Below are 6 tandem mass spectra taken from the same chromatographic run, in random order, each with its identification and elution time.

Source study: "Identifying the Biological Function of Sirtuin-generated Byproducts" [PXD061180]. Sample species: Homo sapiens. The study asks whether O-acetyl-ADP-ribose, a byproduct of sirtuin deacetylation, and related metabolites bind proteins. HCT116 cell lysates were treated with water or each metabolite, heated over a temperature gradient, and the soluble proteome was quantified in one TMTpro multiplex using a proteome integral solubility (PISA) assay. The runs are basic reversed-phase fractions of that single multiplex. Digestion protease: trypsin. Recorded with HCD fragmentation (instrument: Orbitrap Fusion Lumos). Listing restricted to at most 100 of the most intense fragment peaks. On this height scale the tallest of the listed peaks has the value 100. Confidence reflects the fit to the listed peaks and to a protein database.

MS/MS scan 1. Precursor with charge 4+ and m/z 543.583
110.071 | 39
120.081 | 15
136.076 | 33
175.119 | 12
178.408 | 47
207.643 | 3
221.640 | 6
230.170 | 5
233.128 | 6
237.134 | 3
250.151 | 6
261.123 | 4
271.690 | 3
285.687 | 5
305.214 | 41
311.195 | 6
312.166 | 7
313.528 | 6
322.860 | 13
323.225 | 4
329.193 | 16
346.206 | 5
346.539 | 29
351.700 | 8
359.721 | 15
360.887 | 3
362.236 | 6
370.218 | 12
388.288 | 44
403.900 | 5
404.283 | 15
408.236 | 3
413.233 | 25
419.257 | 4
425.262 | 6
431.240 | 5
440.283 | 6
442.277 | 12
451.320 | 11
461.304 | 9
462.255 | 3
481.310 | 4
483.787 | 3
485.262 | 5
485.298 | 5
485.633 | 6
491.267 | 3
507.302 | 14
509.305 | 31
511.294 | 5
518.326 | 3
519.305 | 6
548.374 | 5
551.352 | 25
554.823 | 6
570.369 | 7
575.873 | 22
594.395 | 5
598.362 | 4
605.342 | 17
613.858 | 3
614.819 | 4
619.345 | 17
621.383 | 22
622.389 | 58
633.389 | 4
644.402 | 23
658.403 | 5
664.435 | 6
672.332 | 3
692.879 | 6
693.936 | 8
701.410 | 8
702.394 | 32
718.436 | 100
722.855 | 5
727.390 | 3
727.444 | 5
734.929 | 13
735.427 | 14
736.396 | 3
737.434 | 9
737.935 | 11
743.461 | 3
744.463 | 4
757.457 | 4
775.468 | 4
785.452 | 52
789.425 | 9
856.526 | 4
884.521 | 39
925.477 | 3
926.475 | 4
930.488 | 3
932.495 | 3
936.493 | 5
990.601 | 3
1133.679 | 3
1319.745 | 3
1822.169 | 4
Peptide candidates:
* (+304.21)-GFIYVHK(+304.21)PPVHIR - high
Peaks accounted for:
* 110.071 = immonium H
* 120.081 = immonium F
* 136.076 = immonium Y
* 175.119 = y(1)
* 237.134 = internal VH
* 305.214 = intact tag
* 311.195 = y(5) 2+
* 359.721 = y(6) 2+
* 362.236 = b(1)
* 408.236 = y(3)-NH3
* 425.262 = y(3)
* 431.240 = internal PPVH
* 481.310 = a(2)
* 485.298 = b(7) 3+
* 485.633 = b(7) 3+ M+1
* 507.302 = y(4)-NH3
* 509.305 = b(2)
* 511.294 = b(6) 2+
* 570.369 = internal HK(+304.21)
* 575.873 = y(7) 2+
* 594.395 = a(3)
* 621.383 = y(5)
* 622.389 = b(3)
* 644.402 = y(8) 2+
* 693.936 = y(9) 2+
* 701.410 = y(6)-NH3
* 718.436 = y(6)
* 727.444 = b(7) 2+
* 757.457 = a(4)
* 775.468 = y(10) 2+
* 785.452 = b(4)
* 856.526 = a(5)
* 884.521 = b(5)
RT: 33.9 min

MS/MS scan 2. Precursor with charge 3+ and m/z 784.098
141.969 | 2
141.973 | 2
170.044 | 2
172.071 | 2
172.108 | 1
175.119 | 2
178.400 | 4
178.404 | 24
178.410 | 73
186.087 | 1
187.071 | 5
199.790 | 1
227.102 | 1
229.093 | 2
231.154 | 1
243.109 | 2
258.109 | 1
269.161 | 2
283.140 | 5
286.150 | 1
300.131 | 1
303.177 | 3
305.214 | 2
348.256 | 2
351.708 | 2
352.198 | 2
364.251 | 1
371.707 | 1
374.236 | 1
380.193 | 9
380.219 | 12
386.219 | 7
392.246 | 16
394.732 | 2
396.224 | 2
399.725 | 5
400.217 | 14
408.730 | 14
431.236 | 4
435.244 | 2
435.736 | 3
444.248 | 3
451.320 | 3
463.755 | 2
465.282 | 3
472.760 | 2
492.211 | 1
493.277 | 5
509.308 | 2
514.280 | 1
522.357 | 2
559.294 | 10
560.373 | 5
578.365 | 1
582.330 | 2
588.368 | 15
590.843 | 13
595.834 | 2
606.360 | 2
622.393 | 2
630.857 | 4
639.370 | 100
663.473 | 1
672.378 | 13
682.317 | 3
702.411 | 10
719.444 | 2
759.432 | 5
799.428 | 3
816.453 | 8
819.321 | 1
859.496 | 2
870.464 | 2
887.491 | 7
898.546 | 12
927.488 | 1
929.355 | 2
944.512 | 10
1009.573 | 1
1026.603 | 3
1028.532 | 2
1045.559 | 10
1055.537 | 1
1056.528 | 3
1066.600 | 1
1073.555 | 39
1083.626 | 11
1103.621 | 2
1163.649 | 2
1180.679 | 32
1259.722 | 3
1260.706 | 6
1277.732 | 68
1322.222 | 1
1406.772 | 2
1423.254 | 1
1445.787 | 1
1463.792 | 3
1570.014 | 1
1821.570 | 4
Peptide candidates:
* (+304.21)-SPVNGGAGEPPGQLLLQQQR - high
Peaks accounted for:
* 172.071 = internal NG
* 175.119 = y(1)
* 186.087 = internal GQ
* 187.071 = internal GE
* 227.102 = internal EP
* 229.093 = internal NGG
* 243.109 = internal GGAG
* 258.109 = internal AGE
* 283.140 = internal PGQ
* 286.150 = y(2)-NH3
* 300.131 = internal NGGA
* 303.177 = y(2)
* 305.214 = intact tag
* 364.251 = a(1)
* 380.193 = internal PPGQ
* 392.246 = b(1)
* 396.224 = internal PGQL
* 431.236 = y(3)
* 493.277 = internal PPGQL
* 509.308 = internal PGQLL
* 559.294 = y(4)
* 560.373 = a(3)
* 582.330 = y(10)-NH3 2+
* 588.368 = b(3)
* 590.843 = y(10) 2+
* 606.360 = internal PPGQLL
* 622.393 = internal PGQLLL
* 630.857 = y(11)-NH3 2+
* 639.370 = y(11) 2+
* 672.378 = y(5)
* 702.411 = b(4)
* 759.432 = b(5)
* 799.428 = b(6)-NH3
* 816.453 = b(6)
* 859.496 = a(7)
* 870.464 = b(7)-NH3
* 887.491 = b(7)
* 898.546 = y(7)
* 927.488 = b(8)-NH3
* 944.512 = b(8)
* 1009.573 = y(8)-NH3
* 1026.603 = y(8)
* 1045.559 = a(9)
* 1055.537 = b(9)-H2O
* 1056.528 = b(9)-NH3
* 1066.600 = y(9)-NH3
* 1073.555 = b(9)
* 1083.626 = y(9)
* 1163.649 = y(10)-NH3
* 1180.679 = y(10)
* 1260.706 = y(11)-NH3
* 1277.732 = y(11)
* 1406.772 = y(12)
* 1445.787 = y(13)-H2O
* 1463.792 = y(13)
RT: 43.0 min

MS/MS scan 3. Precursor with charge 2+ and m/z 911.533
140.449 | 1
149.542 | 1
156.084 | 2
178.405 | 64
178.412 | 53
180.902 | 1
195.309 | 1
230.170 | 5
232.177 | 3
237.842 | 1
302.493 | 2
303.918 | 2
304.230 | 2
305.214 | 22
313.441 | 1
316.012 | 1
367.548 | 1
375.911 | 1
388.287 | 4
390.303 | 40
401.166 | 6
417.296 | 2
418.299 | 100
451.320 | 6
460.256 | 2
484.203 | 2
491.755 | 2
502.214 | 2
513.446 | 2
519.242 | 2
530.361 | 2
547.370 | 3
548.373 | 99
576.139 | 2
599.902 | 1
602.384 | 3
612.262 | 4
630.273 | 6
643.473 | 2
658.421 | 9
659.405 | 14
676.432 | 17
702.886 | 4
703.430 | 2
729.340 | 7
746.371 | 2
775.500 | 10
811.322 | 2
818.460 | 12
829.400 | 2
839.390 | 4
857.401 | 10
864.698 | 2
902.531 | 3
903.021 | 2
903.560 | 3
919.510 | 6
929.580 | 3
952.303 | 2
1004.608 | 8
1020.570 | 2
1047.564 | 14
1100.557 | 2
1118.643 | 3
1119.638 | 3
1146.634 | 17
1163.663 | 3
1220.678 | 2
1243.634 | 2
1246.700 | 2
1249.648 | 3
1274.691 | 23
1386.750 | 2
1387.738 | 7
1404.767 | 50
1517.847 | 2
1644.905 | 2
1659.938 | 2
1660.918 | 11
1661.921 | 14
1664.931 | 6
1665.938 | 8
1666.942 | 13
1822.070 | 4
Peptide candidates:
* (+304.21)-IPSTDTQVQPK(+304.21) - high
Peaks accounted for:
* 305.214 = intact tag
* 390.303 = a(1)
* 401.166 = internal PSTD
* 418.299 = b(1)
* 451.320 = y(1)
* 502.214 = internal PSTDT
* 530.361 = y(2)-H2O
* 548.373 = y(2)
* 602.384 = b(3)
* 630.273 = internal PSTDTQ
* 658.421 = y(3)-H2O
* 659.405 = y(3)-NH3
* 676.432 = y(3)
* 702.886 = y(10) 2+
* 703.430 = b(4)
* 775.500 = y(4)
* 818.460 = b(5)
* 902.531 = precursor-H2O 2+
* 903.021 = precursor-NH3 2+
* 903.560 = y(5)
* 919.510 = b(6)
* 1004.608 = y(6)
* 1047.564 = b(7)
* 1118.643 = a(8)
* 1119.638 = y(7)
* 1146.634 = b(8)
* 1220.678 = y(8)
* 1246.700 = a(9)
* 1274.691 = b(9)
* 1386.750 = y(10)-H2O
* 1387.738 = y(10)-NH3
* 1404.767 = y(10)
RT: 23.6 min

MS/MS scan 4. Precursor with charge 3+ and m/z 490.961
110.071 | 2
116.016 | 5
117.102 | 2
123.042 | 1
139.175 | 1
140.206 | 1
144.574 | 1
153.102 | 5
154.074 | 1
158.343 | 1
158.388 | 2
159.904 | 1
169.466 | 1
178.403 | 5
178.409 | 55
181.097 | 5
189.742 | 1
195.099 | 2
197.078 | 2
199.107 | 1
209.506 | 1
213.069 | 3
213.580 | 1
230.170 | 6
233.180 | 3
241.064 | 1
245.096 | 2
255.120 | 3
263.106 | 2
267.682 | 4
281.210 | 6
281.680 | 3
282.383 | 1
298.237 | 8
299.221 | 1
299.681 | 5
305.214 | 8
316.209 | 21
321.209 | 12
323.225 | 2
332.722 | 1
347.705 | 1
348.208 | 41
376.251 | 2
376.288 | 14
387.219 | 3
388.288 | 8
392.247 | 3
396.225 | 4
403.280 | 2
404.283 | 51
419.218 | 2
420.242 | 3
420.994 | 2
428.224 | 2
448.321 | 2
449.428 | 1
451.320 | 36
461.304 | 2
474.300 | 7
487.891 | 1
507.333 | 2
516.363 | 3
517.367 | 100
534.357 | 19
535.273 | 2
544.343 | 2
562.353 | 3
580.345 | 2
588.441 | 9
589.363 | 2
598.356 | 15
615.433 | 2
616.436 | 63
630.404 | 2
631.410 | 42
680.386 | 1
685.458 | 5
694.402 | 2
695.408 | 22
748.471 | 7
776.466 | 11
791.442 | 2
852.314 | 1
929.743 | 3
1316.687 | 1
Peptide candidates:
* (+304.21)-VLVC(+57.02)PM(+15.99)K(+304.21) - high
Peaks accounted for:
* 245.096 = internal PM(+15.99)
* 267.682 = y(2)-CH4SO 2+
* 299.681 = y(2) 2+
* 305.214 = intact tag
* 316.209 = y(3)-CH4SO 2+
* 348.208 = y(3) 2+
* 376.288 = a(1)
* 396.225 = y(4)-CH4SO 2+
* 404.283 = b(1)
* 428.224 = y(4) 2+
* 451.320 = y(1)
* 517.367 = b(2)
* 534.357 = y(2)-CH4SO
* 580.345 = y(2)-H2O
* 588.441 = a(3)
* 598.356 = y(2)
* 616.436 = b(3)
* 631.410 = y(3)-CH4SO
* 695.408 = y(3)
* 748.471 = a(4)
* 776.466 = b(4)
* 791.442 = y(4)-CH4SO
RT: 31.0 min

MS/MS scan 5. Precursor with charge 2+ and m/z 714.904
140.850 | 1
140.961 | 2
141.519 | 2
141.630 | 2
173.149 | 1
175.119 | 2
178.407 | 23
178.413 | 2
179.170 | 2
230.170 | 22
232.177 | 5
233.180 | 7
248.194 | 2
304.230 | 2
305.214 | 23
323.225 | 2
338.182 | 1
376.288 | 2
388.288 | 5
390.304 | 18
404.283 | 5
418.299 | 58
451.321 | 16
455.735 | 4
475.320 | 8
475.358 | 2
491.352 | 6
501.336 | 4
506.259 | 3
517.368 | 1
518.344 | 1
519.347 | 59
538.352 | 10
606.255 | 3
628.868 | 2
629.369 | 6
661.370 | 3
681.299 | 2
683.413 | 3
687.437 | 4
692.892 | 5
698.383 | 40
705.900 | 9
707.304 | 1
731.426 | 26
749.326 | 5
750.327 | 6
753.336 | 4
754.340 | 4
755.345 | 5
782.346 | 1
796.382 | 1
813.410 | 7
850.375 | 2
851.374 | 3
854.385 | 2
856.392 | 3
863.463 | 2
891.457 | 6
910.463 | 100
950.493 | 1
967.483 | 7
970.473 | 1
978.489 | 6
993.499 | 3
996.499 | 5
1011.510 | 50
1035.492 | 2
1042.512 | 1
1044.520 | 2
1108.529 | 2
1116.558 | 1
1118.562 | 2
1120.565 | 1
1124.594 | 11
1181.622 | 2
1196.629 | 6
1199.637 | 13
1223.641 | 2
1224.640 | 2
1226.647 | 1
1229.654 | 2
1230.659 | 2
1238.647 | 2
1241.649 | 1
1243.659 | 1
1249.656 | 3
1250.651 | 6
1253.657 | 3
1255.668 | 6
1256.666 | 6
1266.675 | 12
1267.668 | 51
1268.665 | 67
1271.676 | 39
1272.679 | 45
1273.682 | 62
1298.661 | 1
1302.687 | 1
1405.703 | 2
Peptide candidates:
* (+304.21)-LTPDC(+57.02)SK(+304.21) - high
Peaks accounted for:
* 305.214 = intact tag
* 390.304 = a(1)
* 418.299 = b(1)
* 451.321 = y(1)
* 455.735 = y(5) 2+
* 491.352 = a(2)
* 501.336 = b(2)-H2O
* 506.259 = y(6) 2+
* 519.347 = b(2)
* 538.352 = y(2)
* 698.383 = y(3)
* 705.900 = precursor-H2O 2+
* 731.426 = b(4)
* 796.382 = y(4)-NH3
* 813.410 = y(4)
* 863.463 = a(5)
* 891.457 = b(5)
* 910.463 = y(5)
* 950.493 = a(6)
* 978.489 = b(6)
* 993.499 = y(6)-H2O
* 1011.510 = y(6)
RT: 15.6 min

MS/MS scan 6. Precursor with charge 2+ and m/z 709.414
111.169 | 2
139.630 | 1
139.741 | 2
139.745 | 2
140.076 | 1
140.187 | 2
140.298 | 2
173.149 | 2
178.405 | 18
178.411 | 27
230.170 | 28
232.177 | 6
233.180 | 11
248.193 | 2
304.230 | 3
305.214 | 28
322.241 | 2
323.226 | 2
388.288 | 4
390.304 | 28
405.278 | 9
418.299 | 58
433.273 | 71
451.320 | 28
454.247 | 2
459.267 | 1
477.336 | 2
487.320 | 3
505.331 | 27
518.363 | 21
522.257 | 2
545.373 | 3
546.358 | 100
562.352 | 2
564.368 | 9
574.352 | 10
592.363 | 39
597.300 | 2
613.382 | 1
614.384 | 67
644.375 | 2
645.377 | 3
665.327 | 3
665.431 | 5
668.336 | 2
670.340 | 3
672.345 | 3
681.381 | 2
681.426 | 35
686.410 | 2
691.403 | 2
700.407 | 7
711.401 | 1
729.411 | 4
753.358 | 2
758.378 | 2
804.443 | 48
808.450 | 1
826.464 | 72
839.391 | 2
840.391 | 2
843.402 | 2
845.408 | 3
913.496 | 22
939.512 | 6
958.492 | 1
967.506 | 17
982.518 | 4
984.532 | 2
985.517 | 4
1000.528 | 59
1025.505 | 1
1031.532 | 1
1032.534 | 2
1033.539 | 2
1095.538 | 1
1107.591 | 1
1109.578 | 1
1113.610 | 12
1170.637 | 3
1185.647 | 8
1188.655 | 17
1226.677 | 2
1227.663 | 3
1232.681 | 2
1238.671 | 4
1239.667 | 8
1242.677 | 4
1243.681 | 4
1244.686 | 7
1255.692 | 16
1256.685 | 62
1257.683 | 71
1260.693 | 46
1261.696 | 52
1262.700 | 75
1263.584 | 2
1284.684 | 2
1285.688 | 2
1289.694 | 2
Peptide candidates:
* (+304.21)-ISSPDYK(+304.21) - high
Peaks accounted for:
* 305.214 = intact tag
* 390.304 = a(1)
* 418.299 = b(1)
* 451.320 = y(1)
* 477.336 = a(2)
* 487.320 = b(2)-H2O
* 505.331 = b(2)
* 564.368 = a(3)
* 574.352 = b(3)-H2O
* 592.363 = b(3)
* 614.384 = y(2)
* 700.407 = precursor-H2O 2+
* 711.401 = y(3)-H2O
* 729.411 = y(3)
* 804.443 = b(5)
* 808.450 = y(4)-H2O
* 826.464 = y(4)
* 913.496 = y(5)
* 939.512 = a(6)
* 967.506 = b(6)
* 982.518 = y(6)-H2O
* 1000.528 = y(6)
RT: 17.3 min